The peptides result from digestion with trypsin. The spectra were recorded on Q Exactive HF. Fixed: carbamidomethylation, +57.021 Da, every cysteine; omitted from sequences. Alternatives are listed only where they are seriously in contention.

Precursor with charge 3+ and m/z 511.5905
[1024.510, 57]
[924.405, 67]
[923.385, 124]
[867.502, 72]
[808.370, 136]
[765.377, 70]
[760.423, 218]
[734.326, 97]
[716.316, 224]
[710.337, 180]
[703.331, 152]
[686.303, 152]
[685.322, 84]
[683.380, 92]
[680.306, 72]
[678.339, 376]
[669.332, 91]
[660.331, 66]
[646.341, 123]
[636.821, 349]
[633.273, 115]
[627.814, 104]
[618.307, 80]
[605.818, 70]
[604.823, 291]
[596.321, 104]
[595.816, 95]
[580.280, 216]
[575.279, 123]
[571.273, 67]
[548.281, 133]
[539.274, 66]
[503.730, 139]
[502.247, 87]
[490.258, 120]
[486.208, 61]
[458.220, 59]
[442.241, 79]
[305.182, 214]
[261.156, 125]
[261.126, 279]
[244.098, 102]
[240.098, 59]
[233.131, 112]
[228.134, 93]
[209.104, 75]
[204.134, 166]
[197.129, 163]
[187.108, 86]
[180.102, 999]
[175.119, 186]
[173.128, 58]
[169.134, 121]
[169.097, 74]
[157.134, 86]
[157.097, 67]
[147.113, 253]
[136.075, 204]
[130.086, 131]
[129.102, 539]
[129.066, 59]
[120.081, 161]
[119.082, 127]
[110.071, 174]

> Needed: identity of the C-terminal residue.
K = lysine.

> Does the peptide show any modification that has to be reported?
Yes, modified as follows: oxidation on M2 and oxidation on M5.

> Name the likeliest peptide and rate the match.
IM(+15.99)IAM(+15.99)LDRDHTGK (prob. 99%)

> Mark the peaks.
[(110.071, "immonium H"), (129.102, "y1-H2O"), (130.086, "y1-NH3"), (147.113, "y1"), (187.108, "y2-NH3"), (197.129, "b2-CH4SO"), (204.134, "y2"), (233.131, "a2"), (261.126, "b2"), (305.182, "y3"), (442.241, "y4"), (490.258, "parent-CH4SO+++"), (548.281, "y10-CH4SO++"), (571.273, "y10-H2O++"), (580.280, "y10++"), (604.823, "y11-CH4SO++"), (627.814, "y11-H2O++"), (636.821, "y11++"), (678.339, "y12-CH4SO++"), (710.337, "y12++"), (1024.510, "y9-CH4SO")]
Likely also present: AHYGGFTVQNEANK [z=3] - b2 209.104, y2 261.156, b5 486.208, y5 575.279, b6 633.273, b7 734.326